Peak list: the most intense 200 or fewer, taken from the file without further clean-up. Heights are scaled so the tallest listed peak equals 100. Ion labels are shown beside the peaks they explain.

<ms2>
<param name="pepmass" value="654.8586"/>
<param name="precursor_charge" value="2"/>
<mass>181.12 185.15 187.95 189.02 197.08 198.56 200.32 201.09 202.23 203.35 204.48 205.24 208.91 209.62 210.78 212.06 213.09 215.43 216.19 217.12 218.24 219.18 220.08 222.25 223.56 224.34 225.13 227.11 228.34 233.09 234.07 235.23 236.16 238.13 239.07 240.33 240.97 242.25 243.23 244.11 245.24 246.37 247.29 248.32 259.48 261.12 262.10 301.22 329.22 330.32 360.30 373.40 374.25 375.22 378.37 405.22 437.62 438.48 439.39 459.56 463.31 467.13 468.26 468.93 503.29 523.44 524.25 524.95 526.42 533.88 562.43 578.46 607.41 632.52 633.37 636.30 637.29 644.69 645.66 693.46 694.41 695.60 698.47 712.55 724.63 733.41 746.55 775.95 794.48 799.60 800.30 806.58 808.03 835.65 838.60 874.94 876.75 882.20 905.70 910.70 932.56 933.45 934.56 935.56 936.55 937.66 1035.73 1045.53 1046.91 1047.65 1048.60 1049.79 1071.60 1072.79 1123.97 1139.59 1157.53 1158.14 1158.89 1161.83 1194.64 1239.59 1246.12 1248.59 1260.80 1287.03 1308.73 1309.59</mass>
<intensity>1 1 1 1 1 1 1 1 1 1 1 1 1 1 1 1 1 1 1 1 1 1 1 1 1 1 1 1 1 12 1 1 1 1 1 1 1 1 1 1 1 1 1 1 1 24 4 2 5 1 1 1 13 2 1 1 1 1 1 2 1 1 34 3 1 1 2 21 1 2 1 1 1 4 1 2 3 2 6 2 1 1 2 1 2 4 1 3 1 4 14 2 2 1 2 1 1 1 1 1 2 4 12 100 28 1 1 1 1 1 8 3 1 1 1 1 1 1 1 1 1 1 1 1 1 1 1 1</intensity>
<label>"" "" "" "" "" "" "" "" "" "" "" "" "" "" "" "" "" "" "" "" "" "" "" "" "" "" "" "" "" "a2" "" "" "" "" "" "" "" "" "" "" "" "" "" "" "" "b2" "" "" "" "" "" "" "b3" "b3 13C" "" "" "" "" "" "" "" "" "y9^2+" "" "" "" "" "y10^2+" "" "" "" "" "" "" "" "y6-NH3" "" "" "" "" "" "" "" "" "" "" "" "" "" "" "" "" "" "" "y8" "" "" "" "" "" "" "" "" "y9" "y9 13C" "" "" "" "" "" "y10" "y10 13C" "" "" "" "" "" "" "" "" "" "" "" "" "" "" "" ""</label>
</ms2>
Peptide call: FLIPNASQAESK[Label:2H(4)] (medium)
Neutral mass: 1307.703 Da

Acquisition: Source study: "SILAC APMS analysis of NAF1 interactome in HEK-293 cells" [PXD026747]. Organism: Homo sapiens. Sample conditions: strain: Flp-In T-REx 293; material: cells; time: 3 h induction. Proteins were cut into peptides with trypsin. Acquired on LTQ Orbitrap Elite. Fragments were measured at unit resolution, so match them within 0.5 m/z.